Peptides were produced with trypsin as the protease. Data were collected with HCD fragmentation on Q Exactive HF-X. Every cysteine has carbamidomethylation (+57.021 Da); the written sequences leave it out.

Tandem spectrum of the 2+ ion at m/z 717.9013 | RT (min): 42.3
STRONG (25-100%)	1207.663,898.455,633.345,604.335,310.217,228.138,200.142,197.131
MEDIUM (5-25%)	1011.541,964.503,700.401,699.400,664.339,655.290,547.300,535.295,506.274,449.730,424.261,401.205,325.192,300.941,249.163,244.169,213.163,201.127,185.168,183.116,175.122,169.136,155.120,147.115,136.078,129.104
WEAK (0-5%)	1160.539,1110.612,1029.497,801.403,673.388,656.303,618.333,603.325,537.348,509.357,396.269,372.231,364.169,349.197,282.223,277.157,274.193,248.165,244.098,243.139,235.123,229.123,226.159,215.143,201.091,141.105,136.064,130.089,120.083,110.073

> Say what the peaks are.
147.115: y1; 244.169: y2; 372.231: y3; 535.295: y4; 664.339: y5; 801.403: y6; 401.205: y6^2+; 898.455: y7; 449.730: y7^2+; 1011.541: y8; 506.274: y8^2+; 1110.612: y9; 1207.663: y10; 604.335: y10^2+; 228.138: b2; 325.192: b3; 424.261: b4; 537.348: b5; 129.104: y1-18; 130.089: y1-17; 226.159: y2-18; 547.300: y9-17^2+; 200.142: a2; 396.269: a4; 169.136: internal PV-28; 185.168: internal VI-28; 197.131: internal PV; 213.163: internal VI; 235.123: internal PH; 310.217: internal LPV; 364.169: internal PHE; 655.290: internal PHEYQ; 110.073: imm H; 136.078: imm Y

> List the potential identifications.
NLPVIPHEYQPK
How sure: 99%

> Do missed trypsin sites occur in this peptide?
The peptide contains none.

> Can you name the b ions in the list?
b2, b3, b4 and b5.

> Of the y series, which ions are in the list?
y1, y2, y3, y4, y5, y6, y7, y8, y9 and y10.

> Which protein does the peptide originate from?
Ribosomal RNA small subunit methyltransferase H (rsmH, A0A1D2KU25, Brochothrix thermosphacta), residues 266 to 277.